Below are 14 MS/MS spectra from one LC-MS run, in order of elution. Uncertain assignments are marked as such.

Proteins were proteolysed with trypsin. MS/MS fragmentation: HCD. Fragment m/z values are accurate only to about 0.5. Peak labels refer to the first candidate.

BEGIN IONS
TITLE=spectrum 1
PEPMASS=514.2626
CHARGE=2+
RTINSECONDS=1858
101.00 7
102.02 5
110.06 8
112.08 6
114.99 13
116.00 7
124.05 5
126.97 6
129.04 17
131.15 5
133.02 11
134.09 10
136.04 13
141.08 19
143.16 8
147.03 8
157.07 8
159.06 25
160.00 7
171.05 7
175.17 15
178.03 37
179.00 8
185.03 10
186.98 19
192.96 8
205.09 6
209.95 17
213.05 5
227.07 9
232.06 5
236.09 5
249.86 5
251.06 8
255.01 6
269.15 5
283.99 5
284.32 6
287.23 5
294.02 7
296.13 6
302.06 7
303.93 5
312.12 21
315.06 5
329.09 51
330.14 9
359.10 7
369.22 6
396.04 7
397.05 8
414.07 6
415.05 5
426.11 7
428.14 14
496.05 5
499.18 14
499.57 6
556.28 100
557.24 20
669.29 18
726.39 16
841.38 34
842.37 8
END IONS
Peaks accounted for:
- 157.07: y1-H2O
- 159.06: a2
- 175.17: y1
- 186.98: b2
- 232.06: y2
- 283.99: b3-H2O
- 302.06: b3
- 312.12: y3-NH3
- 329.09: y3
- 359.10: b4
- 428.14: y4
- 499.18: y5
- 556.28: y6
- 557.24: y6 isotope
- 669.29: y7
- 726.39: y8
- 841.38: y9
- 842.37: y9 isotope
Leading candidate: GEN[Deamidated]GLGAVPGR
Confidence in the match: confident
Monoisotopic mass: 1026.5094 Da
Intensity explained: 50%
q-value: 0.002

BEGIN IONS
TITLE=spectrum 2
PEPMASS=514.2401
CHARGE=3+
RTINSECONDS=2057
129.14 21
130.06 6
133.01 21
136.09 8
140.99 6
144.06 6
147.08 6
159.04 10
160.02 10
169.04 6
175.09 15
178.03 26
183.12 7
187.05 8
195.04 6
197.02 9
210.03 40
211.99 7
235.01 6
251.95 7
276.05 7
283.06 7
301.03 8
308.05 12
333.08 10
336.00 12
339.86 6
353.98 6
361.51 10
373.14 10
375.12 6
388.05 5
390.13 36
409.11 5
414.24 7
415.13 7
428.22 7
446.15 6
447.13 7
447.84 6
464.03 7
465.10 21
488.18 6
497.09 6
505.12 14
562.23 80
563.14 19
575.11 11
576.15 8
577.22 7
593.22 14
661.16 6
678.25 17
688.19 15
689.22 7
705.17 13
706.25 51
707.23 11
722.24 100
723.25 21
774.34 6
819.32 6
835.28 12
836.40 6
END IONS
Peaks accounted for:
- 136.09: immonium Y
- 175.09: y1
- 276.05: y2
- 283.06: b2-H2O
- 301.03: b2
- 361.51: y6^2+
- 373.14: y3-NH3
- 390.13: y3
- 446.15: b3-H2O
- 447.13: b3-NH3
- 488.18: y4-NH3
- 505.12: y4
- 562.23: y5
- 563.14: y5 isotope
- 575.11: b4-H2O
- 593.22: b4
- 678.25: y11^2+ or a5
- 688.19: b5-H2O
- 705.17: y6-NH3
- 706.25: b5
- 707.23: b5 isotope
- 722.24: y6
- 723.25: y6 isotope
- 819.32: b6
- 835.28: y7
- 836.40: y7 isotope
Leading candidate: [Carbamidomethyl]-KDYELLC[Carbamidomethyl]GDNTR
Confidence in the match: tentative
Alternative assignments: KD[Carbamidomethyl]YELLC[Carbamidomethyl]GDNTR (doubtful); K[Carbamidomethyl]DYELLC[Carbamidomethyl]GDNTR (doubtful)

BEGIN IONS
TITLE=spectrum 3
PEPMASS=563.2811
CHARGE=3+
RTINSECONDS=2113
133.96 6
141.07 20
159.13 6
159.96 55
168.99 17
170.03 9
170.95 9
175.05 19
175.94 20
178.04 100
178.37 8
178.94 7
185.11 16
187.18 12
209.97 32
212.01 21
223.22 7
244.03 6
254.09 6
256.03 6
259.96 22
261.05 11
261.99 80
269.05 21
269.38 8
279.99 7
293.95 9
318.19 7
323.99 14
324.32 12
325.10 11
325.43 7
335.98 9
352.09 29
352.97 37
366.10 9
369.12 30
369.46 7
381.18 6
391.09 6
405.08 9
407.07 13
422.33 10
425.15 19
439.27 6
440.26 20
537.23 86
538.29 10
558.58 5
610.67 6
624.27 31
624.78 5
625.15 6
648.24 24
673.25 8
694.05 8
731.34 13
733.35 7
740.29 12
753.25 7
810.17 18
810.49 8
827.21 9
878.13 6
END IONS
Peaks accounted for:
- 175.05: y1
- 185.11: y3^2+
- 269.05: y5^2+
- 352.09: y3-NH3
- 369.12: y3
- 440.26: y4
- 537.23: y5
- 538.29: y5 isotope
- 624.27: y6
- 648.24: b6
- 673.25: y13-H2O^2+
- 731.34: b7-H2O
- 753.25: y7
- 810.49: y8
Leading candidate: [Carbamidomethyl]-VPAPPETEGESPAPPR
Confidence in the match: leaning

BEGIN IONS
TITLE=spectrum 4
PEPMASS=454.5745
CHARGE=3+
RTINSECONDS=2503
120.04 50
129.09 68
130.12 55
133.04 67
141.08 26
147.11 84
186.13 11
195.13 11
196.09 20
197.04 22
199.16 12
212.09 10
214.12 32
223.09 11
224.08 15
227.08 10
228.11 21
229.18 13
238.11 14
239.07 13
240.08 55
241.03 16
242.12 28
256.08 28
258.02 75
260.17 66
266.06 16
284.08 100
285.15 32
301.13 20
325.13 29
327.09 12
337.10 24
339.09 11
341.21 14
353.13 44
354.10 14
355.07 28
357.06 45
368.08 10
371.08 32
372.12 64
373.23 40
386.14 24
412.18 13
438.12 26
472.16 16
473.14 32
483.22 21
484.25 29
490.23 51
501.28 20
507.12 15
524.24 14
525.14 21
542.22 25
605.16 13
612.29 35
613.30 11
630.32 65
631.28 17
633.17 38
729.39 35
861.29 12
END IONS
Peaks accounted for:
- 129.09: y1-H2O
- 147.11: y1
- 242.12: y2-H2O
- 260.17: y2
- 284.08: b2-NH3
- 301.13: b2
- 355.07: b3-NH3
- 372.12: b3
- 373.23: y3
- 473.14: b4
- 484.25: y4-NH3
- 501.28: y4
- 630.32: y5
- 631.28: y5 isotope
- 633.17: b5
- 729.39: y6
- 861.29: b7
Leading candidate: [Carbamidomethyl]-DKATC[Carbamidomethyl]VEQILK
Confidence in the match: tentative
Alternative assignments: DK[Carbamidomethyl]ATC[Carbamidomethyl]VEQILK (doubtful); D[Carbamidomethyl]KATC[Carbamidomethyl]VEQILK (doubtful)

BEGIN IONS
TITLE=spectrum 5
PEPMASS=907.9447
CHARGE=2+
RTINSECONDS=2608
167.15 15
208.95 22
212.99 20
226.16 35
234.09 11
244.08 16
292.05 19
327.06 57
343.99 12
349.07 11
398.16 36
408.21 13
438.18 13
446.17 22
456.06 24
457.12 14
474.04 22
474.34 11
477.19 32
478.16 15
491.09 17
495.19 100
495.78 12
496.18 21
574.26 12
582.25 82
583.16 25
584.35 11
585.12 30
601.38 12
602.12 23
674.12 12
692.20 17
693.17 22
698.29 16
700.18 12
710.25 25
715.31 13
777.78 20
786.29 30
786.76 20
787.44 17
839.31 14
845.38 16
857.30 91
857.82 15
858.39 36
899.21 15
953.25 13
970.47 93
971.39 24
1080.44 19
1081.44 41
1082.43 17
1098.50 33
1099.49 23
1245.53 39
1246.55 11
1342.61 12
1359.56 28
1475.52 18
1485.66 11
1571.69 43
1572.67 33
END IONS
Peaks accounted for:
- 226.16: b2-H2O
- 244.08: b2
- 398.16: y3
- 438.18: b4-H2O
- 456.06: b4
- 477.19: y4-H2O
- 495.19: y4
- 582.25: y5
- 583.16: y5 isotope
- 692.20: y6-H2O
- 693.17: y6-NH3
- 700.18: b6-NH3
- 710.25: y6
- 786.29: y13^2+
- 839.31: y7-H2O
- 845.38: b7
- 857.30: y7
- 970.47: y8
- 971.39: y8 isotope
- 1080.44: y9-H2O
- 1081.44: y9-NH3
- 1082.43: y9-NH3 isotope
- 1098.50: y9
- 1099.49: y9 isotope
- 1245.53: y10
- 1246.55: y10 isotope
- 1342.61: y11-NH3
- 1359.56: y11
- 1571.69: y13
- 1572.67: y13 isotope
Leading candidate: DKPDNFQLFQSPH[Carbamidomethyl]GK
Confidence in the match: leaning

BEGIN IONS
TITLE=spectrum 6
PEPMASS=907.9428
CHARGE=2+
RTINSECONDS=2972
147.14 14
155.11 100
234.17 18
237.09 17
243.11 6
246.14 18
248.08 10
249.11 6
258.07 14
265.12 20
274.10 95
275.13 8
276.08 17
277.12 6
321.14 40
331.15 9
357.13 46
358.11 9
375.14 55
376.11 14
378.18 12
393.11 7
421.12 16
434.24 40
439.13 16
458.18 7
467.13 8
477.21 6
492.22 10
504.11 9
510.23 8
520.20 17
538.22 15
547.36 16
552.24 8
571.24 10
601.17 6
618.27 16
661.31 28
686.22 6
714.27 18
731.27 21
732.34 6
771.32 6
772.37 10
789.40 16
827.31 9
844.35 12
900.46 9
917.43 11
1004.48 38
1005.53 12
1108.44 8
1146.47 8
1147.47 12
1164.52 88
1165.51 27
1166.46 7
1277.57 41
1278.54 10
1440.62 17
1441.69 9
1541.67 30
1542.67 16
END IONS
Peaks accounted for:
- 147.14: y1
- 234.17: y2
- 246.14: a2
- 274.10: b2
- 321.14: y3
- 357.13: b3-H2O
- 358.11: b3-H2O isotope
- 375.14: b3
- 376.11: b3 isotope
- 434.24: y4
- 510.23: a4
- 520.20: b4-H2O
- 538.22: b4
- 547.36: y5
- 661.31: y6
- 772.37: y7-NH3
- 789.40: y7
- 900.46: y8-NH3
- 917.43: y8
- 1004.48: y9
- 1005.53: y9 isotope
- 1146.47: y10-H2O
- 1147.47: y10-NH3
- 1164.52: y10
- 1165.51: y10 isotope
- 1277.57: y11
- 1278.54: y11 isotope
- 1440.62: y12
- 1441.69: y12 isotope
- 1541.67: y13
- 1542.67: y13 isotope
Leading candidate: [Carbamyl]-VMTYIC[Carbamidomethyl]SQQNILSSK
Confidence in the match: leaning

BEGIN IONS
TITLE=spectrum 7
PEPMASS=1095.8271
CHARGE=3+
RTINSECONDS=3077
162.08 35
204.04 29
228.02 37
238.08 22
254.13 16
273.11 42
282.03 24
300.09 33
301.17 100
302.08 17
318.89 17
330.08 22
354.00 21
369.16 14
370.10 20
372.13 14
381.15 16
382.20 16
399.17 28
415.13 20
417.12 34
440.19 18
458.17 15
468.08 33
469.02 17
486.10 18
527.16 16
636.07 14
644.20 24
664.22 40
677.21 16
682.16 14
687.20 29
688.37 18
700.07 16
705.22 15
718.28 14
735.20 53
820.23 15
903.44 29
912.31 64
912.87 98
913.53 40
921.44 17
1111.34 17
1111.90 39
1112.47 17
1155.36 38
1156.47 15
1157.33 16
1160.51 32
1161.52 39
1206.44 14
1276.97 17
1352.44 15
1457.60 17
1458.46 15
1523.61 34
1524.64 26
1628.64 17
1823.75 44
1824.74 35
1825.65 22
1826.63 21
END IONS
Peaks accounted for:
- 204.04: y2
- 273.11: b2
- 301.17: y3
- 330.08: b3
- 399.17: b4-H2O
- 415.13: y4
- 417.12: b4
- 486.10: b5-H2O
- 664.22: b6
- 687.20: y7
- 718.28: b7-NH3
- 735.20: b7
- 903.44: y9
- 912.87: y18^2+
- 1111.90: y22^2+
- 1155.36: y23^2+
- 1160.51: y12
- 1161.52: b11
- 1457.60: y14
- 1458.46: y14 isotope
- 1823.75: y18
- 1824.74: y18 isotope
Leading candidate: [Carbamidomethyl]-SQGSSC[Carbamidomethyl]ALESPDSVPVGIC[Carbamidomethyl]HGSLSESQGNPGK
Confidence in the match: leaning

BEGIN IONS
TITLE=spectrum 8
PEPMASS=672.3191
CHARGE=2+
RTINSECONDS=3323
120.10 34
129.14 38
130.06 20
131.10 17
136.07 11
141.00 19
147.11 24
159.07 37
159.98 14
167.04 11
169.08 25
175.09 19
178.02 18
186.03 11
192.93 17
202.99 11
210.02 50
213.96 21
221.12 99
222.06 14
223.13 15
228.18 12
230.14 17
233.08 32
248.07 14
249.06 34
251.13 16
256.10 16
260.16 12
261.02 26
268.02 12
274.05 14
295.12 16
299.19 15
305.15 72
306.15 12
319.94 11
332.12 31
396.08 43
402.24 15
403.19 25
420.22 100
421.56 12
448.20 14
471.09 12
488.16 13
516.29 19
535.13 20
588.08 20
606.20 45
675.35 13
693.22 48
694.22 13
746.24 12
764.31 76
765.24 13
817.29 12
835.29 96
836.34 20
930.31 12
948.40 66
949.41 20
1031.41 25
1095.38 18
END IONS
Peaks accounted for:
- 120.10: immonium F
- 129.14: y1-H2O
- 147.11: y1
- 159.07: immonium W
- 221.12: a2
- 248.07: y2
- 249.06: b2
- 305.15: y3
- 396.08: b3
- 420.22: y4
- 606.20: y5
- 693.22: y6
- 694.22: y6 isotope
- 746.24: y7-H2O
- 764.31: y7
- 765.24: y7 isotope
- 817.29: y8-H2O
- 835.29: y8
- 836.34: y8 isotope
- 948.40: y9
- 949.41: y9 isotope
- 1095.38: y10
Leading candidate: TFM[Oxidation]LAASWN[Deamidated]GTK
Confidence in the match: confident
Monoisotopic mass: 1342.6227 Da
Intensity explained: 56%
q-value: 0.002

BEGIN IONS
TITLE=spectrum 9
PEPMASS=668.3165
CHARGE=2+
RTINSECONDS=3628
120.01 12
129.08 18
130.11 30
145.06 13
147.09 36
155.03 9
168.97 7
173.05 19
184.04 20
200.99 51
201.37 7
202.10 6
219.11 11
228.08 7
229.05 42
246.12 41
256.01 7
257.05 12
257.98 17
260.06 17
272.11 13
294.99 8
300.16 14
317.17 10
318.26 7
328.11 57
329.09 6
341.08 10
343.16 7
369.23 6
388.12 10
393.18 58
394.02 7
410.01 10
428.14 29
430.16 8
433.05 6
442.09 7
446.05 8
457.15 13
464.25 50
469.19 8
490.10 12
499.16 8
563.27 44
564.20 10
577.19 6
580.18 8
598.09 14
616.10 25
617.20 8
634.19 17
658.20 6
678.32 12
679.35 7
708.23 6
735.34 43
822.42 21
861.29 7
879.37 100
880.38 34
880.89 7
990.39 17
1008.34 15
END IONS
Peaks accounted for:
- 120.01: immonium F
- 129.08: y1-H2O
- 147.09: y1
- 228.08: y2-H2O
- 229.05: a2
- 246.12: y2
- 257.05: b2
- 300.16: a3
- 328.11: b3
- 393.18: y3
- 394.02: y3 isotope
- 457.15: b4
- 464.25: y4
- 563.27: y5
- 564.20: y5 isotope
- 658.20: b7
- 678.32: y6
- 679.35: y6 isotope
- 735.34: y7
- 822.42: y8
- 861.29: y9-H2O
- 879.37: y9
- 880.38: y9 isotope
- 990.39: y10-H2O
- 1008.34: y10
Leading candidate: C[Pyro-carbamidomethyl]LAEGSGDVAFVK
Confidence in the match: leaning

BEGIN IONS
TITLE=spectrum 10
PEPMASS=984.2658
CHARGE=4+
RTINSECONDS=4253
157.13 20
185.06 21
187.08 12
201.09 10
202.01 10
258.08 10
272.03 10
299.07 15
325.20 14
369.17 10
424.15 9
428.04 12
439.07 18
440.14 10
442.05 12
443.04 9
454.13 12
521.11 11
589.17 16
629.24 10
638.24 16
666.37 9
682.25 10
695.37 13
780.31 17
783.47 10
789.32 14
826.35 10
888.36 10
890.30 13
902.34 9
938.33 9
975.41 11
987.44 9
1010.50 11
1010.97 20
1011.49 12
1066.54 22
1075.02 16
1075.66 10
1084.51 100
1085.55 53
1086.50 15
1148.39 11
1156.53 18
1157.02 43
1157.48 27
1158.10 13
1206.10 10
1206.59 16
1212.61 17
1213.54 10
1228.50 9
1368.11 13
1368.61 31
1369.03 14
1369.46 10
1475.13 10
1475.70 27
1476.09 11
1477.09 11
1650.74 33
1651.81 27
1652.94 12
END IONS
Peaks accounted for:
- 157.13: a2
- 185.06: b2
- 272.03: b3
- 369.17: b4-NH3
- 424.15: y4-H2O
- 442.05: y4
- 589.17: y5
- 629.24: b6
- 682.25: b7-H2O
- 789.32: y7
- 888.36: y8
- 987.44: y9
- 1010.50: y19^2+
- 1075.02: y20^2+
- 1084.51: y10
- 1085.55: y10 isotope
- 1157.02: y21^2+
- 1206.59: y22^2+
- 1212.61: y11
- 1213.54: y11 isotope
- 1368.61: y26^2+
- 1475.70: y28^2+
- 1650.74: y15
- 1651.81: y15 isotope
Leading candidate: AISNNEADAVTLD[Dehydrated]GGLVYEAGLKPNNLKPVVAEFHGTK
Confidence in the match: leaning
Alternative assignments: AISNNEAD[Dehydrated]AVTLDGGLVYEAGLKPNNLKPVVAEFHGTK (doubtful)

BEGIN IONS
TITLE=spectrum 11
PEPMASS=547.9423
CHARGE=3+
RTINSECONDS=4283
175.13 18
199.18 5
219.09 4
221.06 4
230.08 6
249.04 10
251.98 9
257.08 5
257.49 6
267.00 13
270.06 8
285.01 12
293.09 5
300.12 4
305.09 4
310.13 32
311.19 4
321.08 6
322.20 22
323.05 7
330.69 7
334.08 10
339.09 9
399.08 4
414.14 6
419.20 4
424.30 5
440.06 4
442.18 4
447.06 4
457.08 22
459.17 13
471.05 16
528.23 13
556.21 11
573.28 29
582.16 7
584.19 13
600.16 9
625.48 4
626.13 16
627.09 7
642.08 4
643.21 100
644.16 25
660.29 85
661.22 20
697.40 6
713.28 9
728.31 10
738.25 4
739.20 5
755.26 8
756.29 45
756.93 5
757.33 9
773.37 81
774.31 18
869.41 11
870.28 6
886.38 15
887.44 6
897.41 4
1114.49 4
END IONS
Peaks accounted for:
- 175.13: y1
- 230.08: y3^2+
- 305.09: y2-NH3
- 310.13: b2
- 322.20: y2
- 330.69: y5^2+
- 334.08: y8^3+
- 442.18: y3-NH3
- 457.08: b3
- 459.17: y3
- 528.23: b4
- 556.21: y4-NH3
- 573.28: y4
- 643.21: b5
- 644.16: b5 isotope
- 660.29: y5
- 661.22: y5 isotope
- 738.25: b6-H2O
- 756.29: b6
- 773.37: y6
- 774.31: y6 isotope
- 869.41: b7
- 870.28: b7 isotope
- 886.38: y7
- 887.44: y7 isotope
- 1114.49: y9
Leading candidate: [Carbamyl]-EHFADLLLSNHFR
Confidence in the match: fairly confident
Monoisotopic mass: 1640.8059 Da
Intensity explained: 69%
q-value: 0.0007

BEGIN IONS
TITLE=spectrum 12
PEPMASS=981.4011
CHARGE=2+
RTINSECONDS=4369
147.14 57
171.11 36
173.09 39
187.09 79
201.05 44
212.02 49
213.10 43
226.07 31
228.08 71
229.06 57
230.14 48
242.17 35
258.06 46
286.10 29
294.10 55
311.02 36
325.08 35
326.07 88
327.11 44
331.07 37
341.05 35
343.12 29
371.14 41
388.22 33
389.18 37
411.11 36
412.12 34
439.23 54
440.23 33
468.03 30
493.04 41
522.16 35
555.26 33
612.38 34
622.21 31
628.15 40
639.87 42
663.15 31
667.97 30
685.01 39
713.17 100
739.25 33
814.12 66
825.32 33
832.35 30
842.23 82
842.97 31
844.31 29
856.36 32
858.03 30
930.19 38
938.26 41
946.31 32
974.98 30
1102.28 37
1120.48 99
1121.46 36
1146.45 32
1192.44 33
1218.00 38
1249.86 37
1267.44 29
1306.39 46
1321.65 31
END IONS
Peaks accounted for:
- 147.14: y1
- 294.10: y2
- 713.17: b6
- 842.23: b7
- 1102.28: b9
- 1120.48: y10
- 1121.46: y10 isotope
- 1306.39: b11
Leading candidate: C[Carbamidomethyl]AC[Carbamidomethyl]SN[Ammonia-loss]HEPYFGYAGAFK
Confidence in the match: tentative

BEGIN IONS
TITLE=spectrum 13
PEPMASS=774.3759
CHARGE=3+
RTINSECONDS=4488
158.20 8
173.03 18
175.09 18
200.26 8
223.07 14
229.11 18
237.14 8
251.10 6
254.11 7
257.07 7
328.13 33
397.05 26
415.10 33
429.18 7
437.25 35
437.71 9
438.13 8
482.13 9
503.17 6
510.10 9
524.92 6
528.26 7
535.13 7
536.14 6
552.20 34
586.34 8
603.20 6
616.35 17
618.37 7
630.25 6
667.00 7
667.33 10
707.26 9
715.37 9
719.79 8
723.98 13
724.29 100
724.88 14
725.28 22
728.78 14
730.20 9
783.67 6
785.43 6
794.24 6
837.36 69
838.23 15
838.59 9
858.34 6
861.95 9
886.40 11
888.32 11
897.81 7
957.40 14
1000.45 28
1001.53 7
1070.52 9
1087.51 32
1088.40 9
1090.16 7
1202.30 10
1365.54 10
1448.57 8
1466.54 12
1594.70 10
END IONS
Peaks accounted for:
- 158.20: y1-NH3
- 175.09: y1
- 229.11: a2
- 257.07: b2
- 328.13: b3
- 397.05: b4-H2O
- 415.10: b4
- 437.25: y3
- 528.26: b5
- 552.20: y4
- 667.33: y5
- 707.26: y6-NH3
- 724.29: y6
- 724.88: y12-H2O^2+
- 837.36: y7
- 838.23: y7 isotope
- 861.95: y14^2+
- 897.81: y15^2+
- 1000.45: y8
- 1001.53: y8 isotope
- 1070.52: y9-NH3
- 1087.51: y9
- 1088.40: y9 isotope
- 1365.54: y11
- 1448.57: y12-H2O
- 1466.54: y12
- 1594.70: y13
Leading candidate: C[Pyro-carbamidomethyl]LASIAKKTYDSYLGDDYVR
Confidence in the match: leaning

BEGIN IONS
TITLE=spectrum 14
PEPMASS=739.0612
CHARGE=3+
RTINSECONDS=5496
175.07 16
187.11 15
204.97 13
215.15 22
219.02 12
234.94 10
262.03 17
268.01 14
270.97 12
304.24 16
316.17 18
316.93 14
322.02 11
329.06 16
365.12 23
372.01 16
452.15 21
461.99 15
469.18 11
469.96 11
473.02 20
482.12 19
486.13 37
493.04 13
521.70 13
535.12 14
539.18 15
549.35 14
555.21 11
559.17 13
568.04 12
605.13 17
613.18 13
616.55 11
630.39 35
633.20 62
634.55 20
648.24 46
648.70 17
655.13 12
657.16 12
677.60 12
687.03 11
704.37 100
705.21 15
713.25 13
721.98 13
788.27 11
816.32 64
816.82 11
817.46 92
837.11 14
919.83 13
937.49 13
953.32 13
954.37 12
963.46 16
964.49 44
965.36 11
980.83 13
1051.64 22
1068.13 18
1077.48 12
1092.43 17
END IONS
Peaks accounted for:
- 175.07: y1
- 365.12: b3
- 469.18: y4-NH3
- 486.13: y4
- 539.18: b11^2+
- 549.35: b5
- 633.20: y5
- 648.24: b6
- 704.37: y6
- 705.21: y6 isotope
- 816.32: b8
- 817.46: y7
- 963.46: b9
- 964.49: y8
- 965.36: y8 isotope
- 1051.64: y9
- 1077.48: b11
Leading candidate: [Carbamyl]-ALHPSVPAFGGSSFLAFPTLR
Confidence in the match: tentative